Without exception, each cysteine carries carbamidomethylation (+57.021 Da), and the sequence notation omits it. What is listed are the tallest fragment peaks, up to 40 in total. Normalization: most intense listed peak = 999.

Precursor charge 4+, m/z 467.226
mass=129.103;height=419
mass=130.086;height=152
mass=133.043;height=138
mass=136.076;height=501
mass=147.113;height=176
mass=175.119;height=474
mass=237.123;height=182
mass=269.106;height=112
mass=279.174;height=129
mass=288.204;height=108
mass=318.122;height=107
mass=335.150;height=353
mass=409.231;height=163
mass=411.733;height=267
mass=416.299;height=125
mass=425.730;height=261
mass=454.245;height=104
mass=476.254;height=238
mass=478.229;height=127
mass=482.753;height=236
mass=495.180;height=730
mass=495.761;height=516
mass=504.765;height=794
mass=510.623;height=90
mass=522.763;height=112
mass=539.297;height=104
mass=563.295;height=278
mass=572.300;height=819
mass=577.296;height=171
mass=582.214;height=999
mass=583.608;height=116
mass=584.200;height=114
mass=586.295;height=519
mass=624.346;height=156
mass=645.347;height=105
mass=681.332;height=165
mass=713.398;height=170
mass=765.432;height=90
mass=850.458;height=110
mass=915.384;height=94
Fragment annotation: y_1 = 175.119, y_2 = 335.150, y_3 = 495.180, y_4 = 582.214, y_7 = 915.384, b_7 = 713.398, b_8 = 850.458, b_8^2+ = 425.730, b_9^2+ = 476.254, b_10^2+ = 504.765, b_11^2+ = 586.295, y_2-NH3 = 318.122, b_4-H2O = 454.245, b_10-H2O^2+ = 495.761, b_11-H2O^2+ = 577.296, imm. C(cam) = 133.043, imm. Y = 136.076
Putative IDs: {"VSRELAGHTGYLSCCR": 0.99}
PTMs: only the fixed ones
Elemental formula: C76H124N26O25S2
Matched intensity: 59%
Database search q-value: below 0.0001
Observed mass: 1864.875 Da
Stretches of unproven order: V1-G7

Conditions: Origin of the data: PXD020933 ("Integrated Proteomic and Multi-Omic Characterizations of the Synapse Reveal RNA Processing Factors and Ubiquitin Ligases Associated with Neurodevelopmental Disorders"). Organisms in this study: Homo sapiens and Mus musculus. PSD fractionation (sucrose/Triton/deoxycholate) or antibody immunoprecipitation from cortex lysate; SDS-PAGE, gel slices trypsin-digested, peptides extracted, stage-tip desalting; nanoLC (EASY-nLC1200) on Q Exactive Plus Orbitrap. The sample: strain: hiPSC-derived induced neurons; material: induced neurons; time: 3 weeks; extract: postsynaptic density fraction. Enzymatic digestion was performed using trypsin. Peptide fragmentation: HCD.